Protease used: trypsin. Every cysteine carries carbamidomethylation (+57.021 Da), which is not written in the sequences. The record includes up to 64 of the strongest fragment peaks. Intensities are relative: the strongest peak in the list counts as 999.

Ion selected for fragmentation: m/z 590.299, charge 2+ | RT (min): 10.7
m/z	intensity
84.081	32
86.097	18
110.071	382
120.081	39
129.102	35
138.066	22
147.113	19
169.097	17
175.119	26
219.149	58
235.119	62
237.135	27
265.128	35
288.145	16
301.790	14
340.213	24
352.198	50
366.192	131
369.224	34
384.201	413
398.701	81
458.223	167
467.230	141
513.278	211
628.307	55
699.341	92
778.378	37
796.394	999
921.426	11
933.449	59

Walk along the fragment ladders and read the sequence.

Charge 2+ and m/z 590.299 put the neutral mass of the precursor at 1178.583 Da.

y series from the C-terminal end, starting value H2O + H+ (19.018):
y1 175.119: +156.101 = R
y3 369.224: +194.105 = possibly P + P
y5 513.278: +144.054 = maybe G + S; order not shown
y6 628.307: +115.029 = D
y7 699.341: +71.034 = A
y8 796.394: +97.053 = P
y9 933.449: +137.055 = H
Going from the last y ion to the whole peptide (MH+): 246.14 = maybe F + V; order not shown

So far the sequence reads [246.14]HPAD[144.054][194.105]R, with masses in place of the unread parts.

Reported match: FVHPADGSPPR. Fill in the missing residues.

- FV: calculated 246.137, observed 246.14
- GS: calculated 144.053, observed 144.054
- PP: calculated 194.106, observed 194.105
Calculated mass 1178.583 Da; observed 1178.583 Da.

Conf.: very high
Annotation: 110.071 immonium H, 120.081 immonium F, 169.097 PA internal, 175.119 y1, 219.149 a2, 235.119 HP internal, 237.135 VH internal, 352.198 y3-NH3, 366.192 b3-H2O, 369.224 y3, 384.201 b3, 398.701 y8 2+, 458.223 y9-H2O 2+, 467.230 y9 2+, 513.278 y5, 628.307 y6, 699.341 y7, 778.378 y8-H2O, 796.394 y8, 933.449 y9